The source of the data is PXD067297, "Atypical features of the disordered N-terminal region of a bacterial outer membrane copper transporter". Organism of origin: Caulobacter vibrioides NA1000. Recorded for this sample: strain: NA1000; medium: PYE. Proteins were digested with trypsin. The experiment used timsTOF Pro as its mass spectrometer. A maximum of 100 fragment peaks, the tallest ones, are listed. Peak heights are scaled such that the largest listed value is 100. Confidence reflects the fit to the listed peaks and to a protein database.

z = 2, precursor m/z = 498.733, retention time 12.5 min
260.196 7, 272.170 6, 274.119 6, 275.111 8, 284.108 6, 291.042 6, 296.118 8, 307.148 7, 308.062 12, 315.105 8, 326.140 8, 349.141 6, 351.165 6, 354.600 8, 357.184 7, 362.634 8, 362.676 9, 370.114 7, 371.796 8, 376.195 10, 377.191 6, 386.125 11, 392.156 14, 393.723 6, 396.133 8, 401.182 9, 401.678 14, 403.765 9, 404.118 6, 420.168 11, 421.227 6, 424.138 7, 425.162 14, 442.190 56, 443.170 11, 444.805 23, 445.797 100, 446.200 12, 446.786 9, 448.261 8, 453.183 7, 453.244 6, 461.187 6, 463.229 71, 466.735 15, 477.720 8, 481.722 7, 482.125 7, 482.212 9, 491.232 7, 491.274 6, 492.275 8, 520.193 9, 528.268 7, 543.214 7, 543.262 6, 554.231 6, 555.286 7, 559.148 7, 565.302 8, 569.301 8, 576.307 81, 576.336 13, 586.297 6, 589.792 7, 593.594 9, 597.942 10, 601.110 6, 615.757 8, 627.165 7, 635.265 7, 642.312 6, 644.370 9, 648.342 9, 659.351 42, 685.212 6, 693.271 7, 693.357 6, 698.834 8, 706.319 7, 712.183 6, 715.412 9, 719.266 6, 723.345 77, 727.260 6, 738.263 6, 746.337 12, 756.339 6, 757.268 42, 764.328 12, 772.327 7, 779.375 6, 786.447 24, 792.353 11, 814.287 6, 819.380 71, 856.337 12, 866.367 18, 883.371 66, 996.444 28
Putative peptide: IC[+57.0215]M[+15.9949]ISNSR 99%
Modified residues: carbamidomethylation on C2 and oxidation on M3
Chemical formula: C38H69N13O14S2
Cleavages seen: 5 of 7
Protein's organism: Caulobacter vibrioides
Measured neutral mass: 995.451 Da
Residues whose order the peaks leave open: N6-R8
Peak annotations:
b2 274.119
y3 376.195
y7^2+ 442.190
y4-NH3 446.200
y4 463.229
parent-CH4SO^2+ 466.735
y5 576.307
y6-NH3 706.319
y6 723.345
y7-CH4SO 819.380
y7 883.371